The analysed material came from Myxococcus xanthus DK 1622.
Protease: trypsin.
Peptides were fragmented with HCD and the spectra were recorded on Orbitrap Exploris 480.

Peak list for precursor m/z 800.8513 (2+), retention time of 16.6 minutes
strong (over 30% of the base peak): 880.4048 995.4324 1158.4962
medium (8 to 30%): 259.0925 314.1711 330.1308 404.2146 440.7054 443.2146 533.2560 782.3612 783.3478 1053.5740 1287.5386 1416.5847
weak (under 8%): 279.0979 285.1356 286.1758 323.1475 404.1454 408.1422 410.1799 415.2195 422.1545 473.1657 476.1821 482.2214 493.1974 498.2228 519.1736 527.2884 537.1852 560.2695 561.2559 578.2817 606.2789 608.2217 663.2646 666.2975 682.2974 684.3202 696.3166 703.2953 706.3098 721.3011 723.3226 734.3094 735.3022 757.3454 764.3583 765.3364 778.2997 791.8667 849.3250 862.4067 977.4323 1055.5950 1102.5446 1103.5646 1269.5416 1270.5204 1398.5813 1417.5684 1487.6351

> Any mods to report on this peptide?
No, there is none to report.

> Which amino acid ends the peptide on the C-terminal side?
It is lysine (K).

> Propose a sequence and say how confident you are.
LAEEYDPSYEGEAK
Est. probability: 99%

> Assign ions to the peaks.
y(4) at 404.2146, y(5) at 533.2560, y(6) at 696.3166, y(7) at 783.3478, y(8) at 880.4048, y(8)^2+ at 440.7054, y(9) at 995.4324, y(9)^2+ at 498.2228, y(10) at 1158.4962, y(11) at 1287.5386, y(12) at 1416.5847, y(13) at 1487.6351, b(3) at 314.1711, b(4) at 443.2146, b(5) at 606.2789, b(6) at 721.3011, y(7)-18 at 765.3364, y(9)-18 at 977.4323, y(11)-18 at 1269.5416, y(11)-17 at 1270.5204, y(12)-18 at 1398.5813, y(13)-18^2+ at 735.3022, b(6)-18 at 703.2953, a(3) at 286.1758, a(4) at 415.2195, a(5) at 578.2817, internal-EE at 259.0925, internal-YD at 279.0979, internal-AEE at 330.1308, internal-EEY-18 at 404.1454, internal-EYD at 408.1422, internal-EEY at 422.1545, internal-EEYD at 537.1852, internal-PSYEGE at 663.2646

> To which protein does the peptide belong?
Uncharacterized protein TP-0789 domain-containing protein (MXAN_2427, Q1D9M6), residues 134 to 147.

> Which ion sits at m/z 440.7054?
The ion y(8)^2+ accounts for m/z 440.7054: the last 8 residues (PSYEGEAK), charge 2+.